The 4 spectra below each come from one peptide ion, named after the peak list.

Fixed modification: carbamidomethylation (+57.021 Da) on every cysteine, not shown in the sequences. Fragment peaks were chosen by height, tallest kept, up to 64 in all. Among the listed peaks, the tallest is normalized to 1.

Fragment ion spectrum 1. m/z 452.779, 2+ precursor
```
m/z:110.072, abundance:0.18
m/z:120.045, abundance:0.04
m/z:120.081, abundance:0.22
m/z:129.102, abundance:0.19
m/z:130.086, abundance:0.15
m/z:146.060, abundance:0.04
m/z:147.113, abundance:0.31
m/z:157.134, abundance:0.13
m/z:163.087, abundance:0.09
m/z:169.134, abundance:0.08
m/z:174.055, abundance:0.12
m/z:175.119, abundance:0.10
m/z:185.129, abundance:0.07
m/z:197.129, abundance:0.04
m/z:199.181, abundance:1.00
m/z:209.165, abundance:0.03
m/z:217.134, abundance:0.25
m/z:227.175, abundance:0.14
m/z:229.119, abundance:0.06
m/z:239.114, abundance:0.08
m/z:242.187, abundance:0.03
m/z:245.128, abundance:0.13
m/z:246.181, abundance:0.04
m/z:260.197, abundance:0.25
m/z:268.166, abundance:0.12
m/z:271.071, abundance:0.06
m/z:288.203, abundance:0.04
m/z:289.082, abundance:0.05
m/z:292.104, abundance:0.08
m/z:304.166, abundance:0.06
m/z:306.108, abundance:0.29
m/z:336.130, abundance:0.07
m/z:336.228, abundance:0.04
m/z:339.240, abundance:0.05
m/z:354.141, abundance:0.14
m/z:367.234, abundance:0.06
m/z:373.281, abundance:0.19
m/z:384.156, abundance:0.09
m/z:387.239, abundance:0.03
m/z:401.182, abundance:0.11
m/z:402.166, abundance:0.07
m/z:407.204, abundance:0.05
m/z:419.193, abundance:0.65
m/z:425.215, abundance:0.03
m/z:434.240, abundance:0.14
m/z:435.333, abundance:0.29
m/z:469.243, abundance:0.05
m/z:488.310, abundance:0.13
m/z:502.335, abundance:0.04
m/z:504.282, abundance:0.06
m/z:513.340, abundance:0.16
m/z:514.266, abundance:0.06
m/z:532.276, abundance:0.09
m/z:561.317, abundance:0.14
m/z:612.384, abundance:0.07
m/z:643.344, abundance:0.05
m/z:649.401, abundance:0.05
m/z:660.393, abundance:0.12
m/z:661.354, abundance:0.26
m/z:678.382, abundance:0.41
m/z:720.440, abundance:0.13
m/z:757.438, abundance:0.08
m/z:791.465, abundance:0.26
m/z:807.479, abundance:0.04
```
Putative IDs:
  IIW[Trp->Kynurenin]DLIK	0.90
Neutral mass: 903.543 Da
Fragment ions:
```
m/z:110.072, abundance:0.18, ion:?
m/z:120.045, abundance:0.04, ion:?
m/z:120.081, abundance:0.22, ion:?
m/z:129.102, abundance:0.19, ion:y1-H2O
m/z:130.086, abundance:0.15, ion:y1-NH3
m/z:146.060, abundance:0.04, ion:?
m/z:147.113, abundance:0.31, ion:y1
m/z:157.134, abundance:0.13, ion:?
m/z:163.087, abundance:0.09, ion:?
m/z:169.134, abundance:0.08, ion:?
m/z:174.055, abundance:0.12, ion:?
m/z:175.119, abundance:0.10, ion:?
m/z:185.129, abundance:0.07, ion:?
m/z:197.129, abundance:0.04, ion:?
m/z:199.181, abundance:1.00, ion:a2
m/z:209.165, abundance:0.03, ion:b2-H2O
m/z:217.134, abundance:0.25, ion:?
m/z:227.175, abundance:0.14, ion:b2
m/z:229.119, abundance:0.06, ion:?
m/z:239.114, abundance:0.08, ion:?
m/z:242.187, abundance:0.03, ion:y2-H2O
m/z:245.128, abundance:0.13, ion:?
m/z:246.181, abundance:0.04, ion:?
m/z:260.197, abundance:0.25, ion:y2
m/z:268.166, abundance:0.12, ion:?
m/z:271.071, abundance:0.06, ion:?
m/z:288.203, abundance:0.04, ion:?
m/z:289.082, abundance:0.05, ion:?
m/z:292.104, abundance:0.08, ion:?
m/z:304.166, abundance:0.06, ion:?
m/z:306.108, abundance:0.29, ion:?
m/z:336.130, abundance:0.07, ion:?
m/z:336.228, abundance:0.04, ion:?
m/z:339.240, abundance:0.05, ion:?
m/z:354.141, abundance:0.14, ion:?
m/z:367.234, abundance:0.06, ion:?
m/z:373.281, abundance:0.19, ion:y3
m/z:384.156, abundance:0.09, ion:?
m/z:387.239, abundance:0.03, ion:?
m/z:401.182, abundance:0.11, ion:?
m/z:402.166, abundance:0.07, ion:?
m/z:407.204, abundance:0.05, ion:?
m/z:419.193, abundance:0.65, ion:IW[Trp->Kynurenin]D internal
m/z:425.215, abundance:0.03, ion:?
m/z:434.240, abundance:0.14, ion:?
m/z:435.333, abundance:0.29, ion:?
m/z:469.243, abundance:0.05, ion:?
m/z:488.310, abundance:0.13, ion:y4
m/z:502.335, abundance:0.04, ion:?
m/z:504.282, abundance:0.06, ion:a4
m/z:513.340, abundance:0.16, ion:?
m/z:514.266, abundance:0.06, ion:b4-H2O
m/z:532.276, abundance:0.09, ion:b4
m/z:561.317, abundance:0.14, ion:?
m/z:612.384, abundance:0.07, ion:?
m/z:643.344, abundance:0.05, ion:?
m/z:649.401, abundance:0.05, ion:?
m/z:660.393, abundance:0.12, ion:?
m/z:661.354, abundance:0.26, ion:y5-NH3
m/z:678.382, abundance:0.41, ion:y5
m/z:720.440, abundance:0.13, ion:?
m/z:757.438, abundance:0.08, ion:?
m/z:791.465, abundance:0.26, ion:y6
m/z:807.479, abundance:0.04, ion:?
```

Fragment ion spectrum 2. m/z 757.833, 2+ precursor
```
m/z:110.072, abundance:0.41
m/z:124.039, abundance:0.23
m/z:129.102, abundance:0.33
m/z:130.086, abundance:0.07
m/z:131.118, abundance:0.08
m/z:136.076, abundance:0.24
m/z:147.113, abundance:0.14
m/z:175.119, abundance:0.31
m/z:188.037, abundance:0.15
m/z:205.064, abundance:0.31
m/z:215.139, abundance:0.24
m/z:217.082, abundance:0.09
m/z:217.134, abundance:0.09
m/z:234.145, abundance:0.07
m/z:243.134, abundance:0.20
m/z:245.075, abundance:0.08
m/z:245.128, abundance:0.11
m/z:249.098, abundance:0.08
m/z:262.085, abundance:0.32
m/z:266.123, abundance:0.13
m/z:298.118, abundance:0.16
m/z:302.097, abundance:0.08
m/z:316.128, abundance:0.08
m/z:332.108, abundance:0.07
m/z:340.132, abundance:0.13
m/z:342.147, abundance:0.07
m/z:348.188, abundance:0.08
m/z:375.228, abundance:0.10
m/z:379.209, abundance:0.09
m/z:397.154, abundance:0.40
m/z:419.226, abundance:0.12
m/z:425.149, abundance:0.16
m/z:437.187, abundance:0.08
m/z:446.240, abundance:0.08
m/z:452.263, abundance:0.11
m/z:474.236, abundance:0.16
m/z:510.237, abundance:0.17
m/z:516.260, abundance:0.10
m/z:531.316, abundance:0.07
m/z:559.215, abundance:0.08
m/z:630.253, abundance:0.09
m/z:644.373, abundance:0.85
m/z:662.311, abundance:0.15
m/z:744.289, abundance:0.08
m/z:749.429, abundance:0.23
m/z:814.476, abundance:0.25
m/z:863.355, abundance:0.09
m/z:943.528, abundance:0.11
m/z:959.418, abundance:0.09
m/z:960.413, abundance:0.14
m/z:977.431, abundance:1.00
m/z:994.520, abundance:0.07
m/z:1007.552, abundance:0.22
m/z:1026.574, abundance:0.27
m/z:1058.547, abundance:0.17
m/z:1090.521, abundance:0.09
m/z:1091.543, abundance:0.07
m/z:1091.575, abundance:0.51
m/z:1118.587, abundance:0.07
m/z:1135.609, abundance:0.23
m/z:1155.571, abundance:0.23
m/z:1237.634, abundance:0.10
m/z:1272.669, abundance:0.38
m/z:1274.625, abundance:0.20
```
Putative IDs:
  GM[Oxidation]GYIPW[Dioxidation]GGEANSK	0.90
Neutral mass: 1513.651 Da
Fragment ions:
```
m/z:110.072, abundance:0.41, ion:?
m/z:124.039, abundance:0.23, ion:?
m/z:129.102, abundance:0.33, ion:y1-H2O
m/z:130.086, abundance:0.07, ion:y1-NH3
m/z:131.118, abundance:0.08, ion:?
m/z:136.076, abundance:0.24, ion:imm Y
m/z:147.113, abundance:0.14, ion:y1
m/z:175.119, abundance:0.31, ion:?
m/z:188.037, abundance:0.15, ion:?
m/z:205.064, abundance:0.31, ion:b2
m/z:215.139, abundance:0.24, ion:?
m/z:217.082, abundance:0.09, ion:?
m/z:217.134, abundance:0.09, ion:?
m/z:234.145, abundance:0.07, ion:y2
m/z:243.134, abundance:0.20, ion:?
m/z:245.075, abundance:0.08, ion:?
m/z:245.128, abundance:0.11, ion:?
m/z:249.098, abundance:0.08, ion:?
m/z:262.085, abundance:0.32, ion:b3
m/z:266.123, abundance:0.13, ion:?
m/z:298.118, abundance:0.16, ion:?
m/z:302.097, abundance:0.08, ion:?
m/z:316.128, abundance:0.08, ion:?
m/z:332.108, abundance:0.07, ion:?
m/z:340.132, abundance:0.13, ion:?
m/z:342.147, abundance:0.07, ion:?
m/z:348.188, abundance:0.08, ion:y3
m/z:375.228, abundance:0.10, ion:?
m/z:379.209, abundance:0.09, ion:?
m/z:397.154, abundance:0.40, ion:a4
m/z:419.226, abundance:0.12, ion:y4
m/z:425.149, abundance:0.16, ion:b4
m/z:437.187, abundance:0.08, ion:?
m/z:446.240, abundance:0.08, ion:?
m/z:452.263, abundance:0.11, ion:?
m/z:474.236, abundance:0.16, ion:b5-CH4SO
m/z:510.237, abundance:0.17, ion:?
m/z:516.260, abundance:0.10, ion:?
m/z:531.316, abundance:0.07, ion:?
m/z:559.215, abundance:0.08, ion:PW[Dioxidation]GGE internal
m/z:630.253, abundance:0.09, ion:PW[Dioxidation]GGEA internal
m/z:644.373, abundance:0.85, ion:?
m/z:662.311, abundance:0.15, ion:y7
m/z:744.289, abundance:0.08, ion:?
m/z:749.429, abundance:0.23, ion:?
m/z:814.476, abundance:0.25, ion:?
m/z:863.355, abundance:0.09, ion:y8-NH3
m/z:943.528, abundance:0.11, ion:?
m/z:959.418, abundance:0.09, ion:y9-H2O
m/z:960.413, abundance:0.14, ion:y9-NH3
m/z:977.431, abundance:1.00, ion:y9
m/z:994.520, abundance:0.07, ion:?
m/z:1007.552, abundance:0.22, ion:?
m/z:1026.574, abundance:0.27, ion:?
m/z:1058.547, abundance:0.17, ion:?
m/z:1090.521, abundance:0.09, ion:y10
m/z:1091.543, abundance:0.07, ion:?
m/z:1091.575, abundance:0.51, ion:?
m/z:1118.587, abundance:0.07, ion:?
m/z:1135.609, abundance:0.23, ion:?
m/z:1155.571, abundance:0.23, ion:?
m/z:1237.634, abundance:0.10, ion:?
m/z:1272.669, abundance:0.38, ion:?
m/z:1274.625, abundance:0.20, ion:?
```

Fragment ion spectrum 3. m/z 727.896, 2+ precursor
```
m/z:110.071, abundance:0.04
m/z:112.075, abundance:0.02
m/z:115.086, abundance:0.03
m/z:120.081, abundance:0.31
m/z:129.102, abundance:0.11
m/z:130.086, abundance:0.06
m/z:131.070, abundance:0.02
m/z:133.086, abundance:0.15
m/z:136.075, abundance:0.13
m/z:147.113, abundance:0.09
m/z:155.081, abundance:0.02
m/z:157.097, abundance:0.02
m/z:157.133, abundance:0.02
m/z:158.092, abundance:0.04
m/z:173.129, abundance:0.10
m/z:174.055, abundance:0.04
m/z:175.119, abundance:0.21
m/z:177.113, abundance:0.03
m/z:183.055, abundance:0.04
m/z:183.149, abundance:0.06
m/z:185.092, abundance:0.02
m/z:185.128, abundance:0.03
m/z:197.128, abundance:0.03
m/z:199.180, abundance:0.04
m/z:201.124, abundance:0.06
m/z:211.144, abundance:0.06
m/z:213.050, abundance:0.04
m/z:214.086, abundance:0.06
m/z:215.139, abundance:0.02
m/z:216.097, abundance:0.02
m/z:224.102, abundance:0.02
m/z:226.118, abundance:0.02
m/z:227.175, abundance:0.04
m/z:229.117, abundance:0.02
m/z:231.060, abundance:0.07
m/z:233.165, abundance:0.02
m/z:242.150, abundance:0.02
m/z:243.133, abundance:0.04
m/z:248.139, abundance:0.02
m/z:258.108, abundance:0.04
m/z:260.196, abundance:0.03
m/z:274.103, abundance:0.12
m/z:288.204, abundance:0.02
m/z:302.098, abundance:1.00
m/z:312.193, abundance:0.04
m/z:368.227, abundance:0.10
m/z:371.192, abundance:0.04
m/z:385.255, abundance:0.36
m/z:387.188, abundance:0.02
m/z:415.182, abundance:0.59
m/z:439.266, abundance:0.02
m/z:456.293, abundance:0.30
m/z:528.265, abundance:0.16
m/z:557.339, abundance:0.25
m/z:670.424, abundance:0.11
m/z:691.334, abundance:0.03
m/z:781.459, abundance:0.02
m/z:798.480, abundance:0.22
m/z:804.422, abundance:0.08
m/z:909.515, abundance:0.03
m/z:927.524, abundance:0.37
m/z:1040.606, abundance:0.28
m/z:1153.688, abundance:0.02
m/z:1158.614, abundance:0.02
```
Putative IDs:
  [Formyl]-SDALLEQLTAPLR	0.90
Neutral mass: 1453.777 Da
Fragment ions:
```
m/z:110.071, abundance:0.04, ion:?
m/z:112.075, abundance:0.02, ion:?
m/z:115.086, abundance:0.03, ion:?
m/z:120.081, abundance:0.31, ion:?
m/z:129.102, abundance:0.11, ion:?
m/z:130.086, abundance:0.06, ion:?
m/z:131.070, abundance:0.02, ion:?
m/z:133.086, abundance:0.15, ion:?
m/z:136.075, abundance:0.13, ion:?
m/z:147.113, abundance:0.09, ion:?
m/z:155.081, abundance:0.02, ion:?
m/z:157.097, abundance:0.02, ion:?
m/z:157.133, abundance:0.02, ion:AL-CO internal
m/z:158.092, abundance:0.04, ion:y1-NH3
m/z:173.129, abundance:0.10, ion:?
m/z:174.055, abundance:0.04, ion:?
m/z:175.119, abundance:0.21, ion:y1
m/z:177.113, abundance:0.03, ion:?
m/z:183.055, abundance:0.04, ion:?
m/z:183.149, abundance:0.06, ion:PL-CO internal
m/z:185.092, abundance:0.02, ion:?
m/z:185.128, abundance:0.03, ion:AL internal
m/z:197.128, abundance:0.03, ion:LT-H2O internal
m/z:199.180, abundance:0.04, ion:LL-CO internal
m/z:201.124, abundance:0.06, ion:?
m/z:211.144, abundance:0.06, ion:PL internal
m/z:213.050, abundance:0.04, ion:b2-H2O
m/z:214.086, abundance:0.06, ion:?
m/z:215.139, abundance:0.02, ion:LT internal
m/z:216.097, abundance:0.02, ion:?
m/z:224.102, abundance:0.02, ion:?
m/z:226.118, abundance:0.02, ion:?
m/z:227.175, abundance:0.04, ion:LL internal
m/z:229.117, abundance:0.02, ion:?
m/z:231.060, abundance:0.07, ion:b2
m/z:233.165, abundance:0.02, ion:?
m/z:242.150, abundance:0.02, ion:QL internal
m/z:243.133, abundance:0.04, ion:LE internal
m/z:248.139, abundance:0.02, ion:?
m/z:258.108, abundance:0.04, ion:EQ internal
m/z:260.196, abundance:0.03, ion:?
m/z:274.103, abundance:0.12, ion:a3
m/z:288.204, abundance:0.02, ion:y2
m/z:302.098, abundance:1.00, ion:b3
m/z:312.193, abundance:0.04, ion:?
m/z:368.227, abundance:0.10, ion:y3-NH3
m/z:371.192, abundance:0.04, ion:LEQ internal
m/z:385.255, abundance:0.36, ion:y3
m/z:387.188, abundance:0.02, ion:a4
m/z:415.182, abundance:0.59, ion:b4
m/z:439.266, abundance:0.02, ion:y4-NH3
m/z:456.293, abundance:0.30, ion:y4
m/z:528.265, abundance:0.16, ion:b5
m/z:557.339, abundance:0.25, ion:y5
m/z:670.424, abundance:0.11, ion:y6
m/z:691.334, abundance:0.03, ion:?
m/z:781.459, abundance:0.02, ion:y7-NH3
m/z:798.480, abundance:0.22, ion:y7
m/z:804.422, abundance:0.08, ion:?
m/z:909.515, abundance:0.03, ion:y8-H2O
m/z:927.524, abundance:0.37, ion:y8
m/z:1040.606, abundance:0.28, ion:y9
m/z:1153.688, abundance:0.02, ion:y10
m/z:1158.614, abundance:0.02, ion:?
```

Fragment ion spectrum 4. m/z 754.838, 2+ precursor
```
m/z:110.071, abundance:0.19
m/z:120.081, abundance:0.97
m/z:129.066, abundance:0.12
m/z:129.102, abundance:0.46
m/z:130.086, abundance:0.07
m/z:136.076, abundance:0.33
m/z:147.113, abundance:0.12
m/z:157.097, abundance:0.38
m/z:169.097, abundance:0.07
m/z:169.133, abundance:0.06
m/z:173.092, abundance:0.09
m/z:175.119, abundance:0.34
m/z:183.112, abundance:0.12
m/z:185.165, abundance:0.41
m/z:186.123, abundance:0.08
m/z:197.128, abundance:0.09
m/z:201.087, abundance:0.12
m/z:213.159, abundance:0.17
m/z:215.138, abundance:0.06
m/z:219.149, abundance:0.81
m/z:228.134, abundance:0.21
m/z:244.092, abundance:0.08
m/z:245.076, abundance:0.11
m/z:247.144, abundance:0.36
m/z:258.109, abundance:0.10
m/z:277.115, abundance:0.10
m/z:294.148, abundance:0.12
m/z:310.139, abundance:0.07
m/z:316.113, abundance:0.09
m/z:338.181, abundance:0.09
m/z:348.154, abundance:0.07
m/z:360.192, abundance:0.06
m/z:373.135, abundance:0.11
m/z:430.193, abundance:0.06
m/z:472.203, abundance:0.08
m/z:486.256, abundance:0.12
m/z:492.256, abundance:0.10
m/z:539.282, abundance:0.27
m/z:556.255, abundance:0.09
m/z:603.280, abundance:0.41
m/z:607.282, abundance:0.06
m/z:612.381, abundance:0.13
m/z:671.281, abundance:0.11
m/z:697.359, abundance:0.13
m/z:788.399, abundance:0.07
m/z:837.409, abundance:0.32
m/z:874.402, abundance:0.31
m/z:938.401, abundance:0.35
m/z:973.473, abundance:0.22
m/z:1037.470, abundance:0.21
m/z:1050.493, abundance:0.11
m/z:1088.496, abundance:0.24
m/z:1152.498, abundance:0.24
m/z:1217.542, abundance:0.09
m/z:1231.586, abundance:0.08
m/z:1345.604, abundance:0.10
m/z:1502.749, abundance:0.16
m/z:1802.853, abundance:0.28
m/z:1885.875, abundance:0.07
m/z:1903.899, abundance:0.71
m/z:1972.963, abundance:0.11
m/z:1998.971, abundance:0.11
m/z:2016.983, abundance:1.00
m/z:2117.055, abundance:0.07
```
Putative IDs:
  VGAEDVD[Dehydrated]GIDM[Oxidation]AYR	0.85
Neutral mass: 1507.661 Da
Fragment ions:
```
m/z:110.071, abundance:0.19, ion:?
m/z:120.081, abundance:0.97, ion:?
m/z:129.066, abundance:0.12, ion:?
m/z:129.102, abundance:0.46, ion:a2
m/z:130.086, abundance:0.07, ion:?
m/z:136.076, abundance:0.33, ion:imm Y
m/z:147.113, abundance:0.12, ion:?
m/z:157.097, abundance:0.38, ion:b2
m/z:169.097, abundance:0.07, ion:?
m/z:169.133, abundance:0.06, ion:?
m/z:173.092, abundance:0.09, ion:?
m/z:175.119, abundance:0.34, ion:y1
m/z:183.112, abundance:0.12, ion:?
m/z:185.165, abundance:0.41, ion:?
m/z:186.123, abundance:0.08, ion:?
m/z:197.128, abundance:0.09, ion:?
m/z:201.087, abundance:0.12, ion:?
m/z:213.159, abundance:0.17, ion:?
m/z:215.138, abundance:0.06, ion:?
m/z:219.149, abundance:0.81, ion:?
m/z:228.134, abundance:0.21, ion:b3
m/z:244.092, abundance:0.08, ion:?
m/z:245.076, abundance:0.11, ion:?
m/z:247.144, abundance:0.36, ion:?
m/z:258.109, abundance:0.10, ion:GAE internal
m/z:277.115, abundance:0.10, ion:?
m/z:294.148, abundance:0.12, ion:?
m/z:310.139, abundance:0.07, ion:?
m/z:316.113, abundance:0.09, ion:AED internal
m/z:338.181, abundance:0.09, ion:y2
m/z:348.154, abundance:0.07, ion:?
m/z:360.192, abundance:0.06, ion:?
m/z:373.135, abundance:0.11, ion:GAED internal
m/z:430.193, abundance:0.06, ion:?
m/z:472.203, abundance:0.08, ion:b5
m/z:486.256, abundance:0.12, ion:?
m/z:492.256, abundance:0.10, ion:y4-CH4SO
m/z:539.282, abundance:0.27, ion:?
m/z:556.255, abundance:0.09, ion:y4
m/z:603.280, abundance:0.41, ion:?
m/z:607.282, abundance:0.06, ion:y5-CH4SO
m/z:612.381, abundance:0.13, ion:?
m/z:671.281, abundance:0.11, ion:y5
m/z:697.359, abundance:0.13, ion:?
m/z:788.399, abundance:0.07, ion:?
m/z:837.409, abundance:0.32, ion:?
m/z:874.402, abundance:0.31, ion:y8-CH4SO
m/z:938.401, abundance:0.35, ion:y8
m/z:973.473, abundance:0.22, ion:y9-CH4SO
m/z:1037.470, abundance:0.21, ion:y9
m/z:1050.493, abundance:0.11, ion:?
m/z:1088.496, abundance:0.24, ion:y10-CH4SO
m/z:1152.498, abundance:0.24, ion:y10
m/z:1217.542, abundance:0.09, ion:y11-CH4SO
m/z:1231.586, abundance:0.08, ion:?
m/z:1345.604, abundance:0.10, ion:y13-CH4SO
m/z:1502.749, abundance:0.16, ion:?
m/z:1802.853, abundance:0.28, ion:?
m/z:1885.875, abundance:0.07, ion:?
m/z:1903.899, abundance:0.71, ion:?
m/z:1972.963, abundance:0.11, ion:?
m/z:1998.971, abundance:0.11, ion:?
m/z:2016.983, abundance:1.00, ion:?
m/z:2117.055, abundance:0.07, ion:?
```

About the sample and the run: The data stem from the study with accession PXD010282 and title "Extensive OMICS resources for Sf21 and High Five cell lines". Species in the dataset: Spodoptera frugiperda and Trichoplusia ni. Proteolysis: trypsin. Charge deconvolution was applied to those fragments whose charge was readable.